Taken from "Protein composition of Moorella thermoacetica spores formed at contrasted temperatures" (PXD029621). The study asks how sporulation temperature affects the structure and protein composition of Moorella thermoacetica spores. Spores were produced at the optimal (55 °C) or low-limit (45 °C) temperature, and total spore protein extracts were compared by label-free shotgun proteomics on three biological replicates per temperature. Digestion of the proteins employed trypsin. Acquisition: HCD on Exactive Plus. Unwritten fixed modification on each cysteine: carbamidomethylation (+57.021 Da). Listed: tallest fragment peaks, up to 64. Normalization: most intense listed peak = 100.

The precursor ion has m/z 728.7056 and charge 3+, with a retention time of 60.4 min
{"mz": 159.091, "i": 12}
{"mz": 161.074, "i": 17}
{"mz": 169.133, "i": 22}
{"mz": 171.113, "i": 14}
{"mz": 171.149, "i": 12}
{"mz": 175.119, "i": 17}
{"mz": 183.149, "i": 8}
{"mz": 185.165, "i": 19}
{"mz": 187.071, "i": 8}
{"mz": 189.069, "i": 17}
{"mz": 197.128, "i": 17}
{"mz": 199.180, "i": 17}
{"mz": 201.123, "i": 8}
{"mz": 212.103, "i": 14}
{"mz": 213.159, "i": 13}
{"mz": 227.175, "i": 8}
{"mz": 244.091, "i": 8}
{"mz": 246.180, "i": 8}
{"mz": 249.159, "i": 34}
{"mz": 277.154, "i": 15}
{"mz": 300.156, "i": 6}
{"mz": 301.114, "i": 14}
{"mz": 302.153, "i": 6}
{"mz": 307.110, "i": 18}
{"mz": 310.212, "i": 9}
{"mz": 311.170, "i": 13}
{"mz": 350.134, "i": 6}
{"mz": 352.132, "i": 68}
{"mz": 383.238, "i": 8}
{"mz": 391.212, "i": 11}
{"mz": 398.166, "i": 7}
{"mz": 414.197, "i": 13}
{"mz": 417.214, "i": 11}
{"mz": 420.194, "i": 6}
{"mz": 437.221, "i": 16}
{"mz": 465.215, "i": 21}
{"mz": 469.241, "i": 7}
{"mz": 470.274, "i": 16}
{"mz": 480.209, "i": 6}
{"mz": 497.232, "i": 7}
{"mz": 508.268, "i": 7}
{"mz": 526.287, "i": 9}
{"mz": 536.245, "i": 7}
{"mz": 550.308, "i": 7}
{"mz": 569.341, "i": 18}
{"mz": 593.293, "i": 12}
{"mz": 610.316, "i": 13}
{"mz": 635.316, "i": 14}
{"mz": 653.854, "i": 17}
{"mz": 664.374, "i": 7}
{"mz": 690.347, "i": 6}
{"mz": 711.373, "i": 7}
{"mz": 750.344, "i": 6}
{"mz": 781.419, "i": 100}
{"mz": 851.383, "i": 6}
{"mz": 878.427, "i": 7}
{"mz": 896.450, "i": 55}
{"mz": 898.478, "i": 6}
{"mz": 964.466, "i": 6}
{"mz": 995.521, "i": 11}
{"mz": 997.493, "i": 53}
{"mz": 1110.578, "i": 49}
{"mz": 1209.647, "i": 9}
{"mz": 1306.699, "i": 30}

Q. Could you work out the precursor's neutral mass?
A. The value is 2183.095 Da, the product of (m/z − 1.00728) and 3.

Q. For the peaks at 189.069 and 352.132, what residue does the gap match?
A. Gap of 163.063 observed, consistent with residue mass 163.063 for tyrosine (Y).

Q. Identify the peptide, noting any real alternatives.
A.
#1 GMYILGENPVLTDPDVSHVK, probability 99%

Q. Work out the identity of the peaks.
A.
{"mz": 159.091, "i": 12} ?
{"mz": 161.074, "i": 17} a2
{"mz": 169.133, "i": 22} int PV-CO
{"mz": 171.113, "i": 14} int LG
{"mz": 171.149, "i": 12} ?
{"mz": 175.119, "i": 17} ?
{"mz": 183.149, "i": 8} ?
{"mz": 185.165, "i": 19} int VL-CO
{"mz": 187.071, "i": 8} int GE
{"mz": 189.069, "i": 17} b2
{"mz": 197.128, "i": 17} int PV
{"mz": 199.180, "i": 17} int IL-CO
{"mz": 201.123, "i": 8} ?
{"mz": 212.103, "i": 14} int NP
{"mz": 213.159, "i": 13} int VL
{"mz": 227.175, "i": 8} int IL
{"mz": 244.091, "i": 8} int EN
{"mz": 246.180, "i": 8} y2
{"mz": 249.159, "i": 34} int YI-CO
{"mz": 277.154, "i": 15} int YI
{"mz": 300.156, "i": 6} int LGE
{"mz": 301.114, "i": 14} int GEN
{"mz": 302.153, "i": 6} ?
{"mz": 307.110, "i": 18} ?
{"mz": 310.212, "i": 9} int PVL
{"mz": 311.170, "i": 13} int NPV
{"mz": 350.134, "i": 6} ?
{"mz": 352.132, "i": 68} b3
{"mz": 383.238, "i": 8} y3
{"mz": 391.212, "i": 11} y7^2
{"mz": 398.166, "i": 7} int GENP
{"mz": 414.197, "i": 13} int LGEN
{"mz": 417.214, "i": 11} ?
{"mz": 420.194, "i": 6} ?
{"mz": 437.221, "i": 16} a4
{"mz": 465.215, "i": 21} b4
{"mz": 469.241, "i": 7} ?
{"mz": 470.274, "i": 16} y4
{"mz": 480.209, "i": 6} ?
{"mz": 497.232, "i": 7} ?
{"mz": 508.268, "i": 7} ?
{"mz": 526.287, "i": 9} int PVLTD
{"mz": 536.245, "i": 7} int PDVSH
{"mz": 550.308, "i": 7} ?
{"mz": 569.341, "i": 18} y5
{"mz": 593.293, "i": 12} ?
{"mz": 610.316, "i": 13} ?
{"mz": 635.316, "i": 14} b6
{"mz": 653.854, "i": 17} y12^2
{"mz": 664.374, "i": 7} ?
{"mz": 690.347, "i": 6} ?
{"mz": 711.373, "i": 7} ?
{"mz": 750.344, "i": 6} ?
{"mz": 781.419, "i": 100} y7
{"mz": 851.383, "i": 6} ?
{"mz": 878.427, "i": 7} ?
{"mz": 896.450, "i": 55} y8
{"mz": 898.478, "i": 6} ?
{"mz": 964.466, "i": 6} ?
{"mz": 995.521, "i": 11} ?
{"mz": 997.493, "i": 53} y9
{"mz": 1110.578, "i": 49} y10
{"mz": 1209.647, "i": 9} y11
{"mz": 1306.699, "i": 30} y12

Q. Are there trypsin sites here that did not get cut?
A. Zero.

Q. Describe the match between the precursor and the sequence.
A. Since the calculated m/z is 728.7050, the error works out to +0.8 ppm.

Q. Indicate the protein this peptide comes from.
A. NADP(+)-dependent formate dehydrogenase subunit alpha (fdhA, P77908), residues 615 to 634 (not unique: other genes encoding it, 1).